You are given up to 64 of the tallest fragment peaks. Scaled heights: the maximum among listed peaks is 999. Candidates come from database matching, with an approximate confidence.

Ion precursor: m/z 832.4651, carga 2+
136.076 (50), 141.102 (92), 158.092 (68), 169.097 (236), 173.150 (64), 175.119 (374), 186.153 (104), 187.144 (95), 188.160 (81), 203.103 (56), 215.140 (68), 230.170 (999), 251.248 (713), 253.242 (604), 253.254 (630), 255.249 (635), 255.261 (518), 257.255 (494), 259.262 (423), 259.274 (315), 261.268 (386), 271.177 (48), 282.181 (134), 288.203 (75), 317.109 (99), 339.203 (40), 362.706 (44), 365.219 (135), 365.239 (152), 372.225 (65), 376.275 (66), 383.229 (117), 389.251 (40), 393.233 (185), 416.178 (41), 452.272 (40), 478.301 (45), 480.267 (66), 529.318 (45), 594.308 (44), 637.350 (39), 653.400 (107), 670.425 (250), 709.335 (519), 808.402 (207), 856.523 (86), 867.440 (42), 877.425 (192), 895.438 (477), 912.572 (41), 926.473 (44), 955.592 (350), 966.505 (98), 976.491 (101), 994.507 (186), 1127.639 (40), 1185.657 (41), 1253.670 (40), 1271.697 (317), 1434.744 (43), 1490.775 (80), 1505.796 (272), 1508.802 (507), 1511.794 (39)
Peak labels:
136.076,immonium Y
158.092,y1-NH3
175.119,y1
230.170,intact tag
271.177,y2-NH3
282.181,int PAL
288.203,y2
317.109,int SGGD
365.239,a1
372.225,y3-NH3
383.229,int VSVP
389.251,y3
393.233,b1
452.272,a2
478.301,y9²⁺
480.267,b2
594.308,b4
653.400,y6-NH3
670.425,y6
709.335,b5
808.402,b6
856.523,y8
867.440,a7
877.425,b7-H2O
895.438,b7
955.592,y9
966.505,a8
976.491,b8-H2O
994.507,b8
1127.639,y11
1271.697,y13
Sequences that fit:
* (+229.16)-YSGGDVSVPALTIR | 99%
Mods: a TMT 6/10/11-plex tag on the N-terminus; Calculated monoisotopic mass: 1662.9144 Da; Share of listed intensity explained: 44%; Cleavages seen: 11 of 13; Organism: Mytilus galloprovincialis; Observed mass: 1662.916 Da

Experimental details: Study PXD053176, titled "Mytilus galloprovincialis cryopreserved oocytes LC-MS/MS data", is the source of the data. Source organism: Mytilus galloprovincialis. Recorded for this sample: material: oocytes; multiplexed conditions: seawater control, DMSO 1.5 M, ethylene glycol 1.5 M, each cryoprotectant with flash freezing or monitored slow freezing; fraction: 4. Proteins were subjected to digestion with trypsin. The mass spectrometer was LTQ Orbitrap Elite.